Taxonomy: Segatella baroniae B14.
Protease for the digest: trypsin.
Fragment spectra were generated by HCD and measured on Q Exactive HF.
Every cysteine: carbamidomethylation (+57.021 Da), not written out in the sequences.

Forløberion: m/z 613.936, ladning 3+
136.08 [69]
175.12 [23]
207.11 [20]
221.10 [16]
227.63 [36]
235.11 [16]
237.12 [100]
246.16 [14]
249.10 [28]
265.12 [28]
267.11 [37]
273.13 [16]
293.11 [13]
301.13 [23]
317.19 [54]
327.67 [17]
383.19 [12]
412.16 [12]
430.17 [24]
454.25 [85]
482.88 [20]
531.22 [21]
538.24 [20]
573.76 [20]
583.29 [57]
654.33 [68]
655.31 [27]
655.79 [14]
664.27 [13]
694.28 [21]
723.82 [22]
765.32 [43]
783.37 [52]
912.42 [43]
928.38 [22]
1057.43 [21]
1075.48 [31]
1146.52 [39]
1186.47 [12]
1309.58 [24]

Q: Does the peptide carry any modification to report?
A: Modifications to report: none.

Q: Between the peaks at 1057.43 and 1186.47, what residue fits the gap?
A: gap=129.04; residue=glutamate (E); residue mass=129.04

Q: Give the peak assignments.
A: y1 at 175.12, y2 at 246.16, y3 at 317.19, y4 at 454.25, y4^2 at 227.63, y5 at 583.29, y6 at 654.33, y6^2 at 327.67, y7 at 783.37, y8 at 912.42, y9 at 1075.48, y9^2 at 538.24, y10 at 1146.52, y10^2 at 573.76, y11 at 1309.58, y12^2 at 723.82, y12^3 at 482.88, b2 at 265.12, b4 at 531.22, b5 at 694.28, b6 at 765.32, b7 at 928.38, b8 at 1057.43, b9 at 1186.47, y7-H2O^2 at 383.19, a2 at 237.12, internal YA-CO at 207.11, internal YA at 235.11, internal EH-H2O at 249.10, internal EH at 267.11, internal HY-CO at 273.13, internal YE at 293.11, internal HY at 301.13, internal YEH-H2O at 412.16, internal YEH at 430.17, Imm-Y at 136.08

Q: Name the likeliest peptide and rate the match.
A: TYEHYAYEEAEHAAR (secure)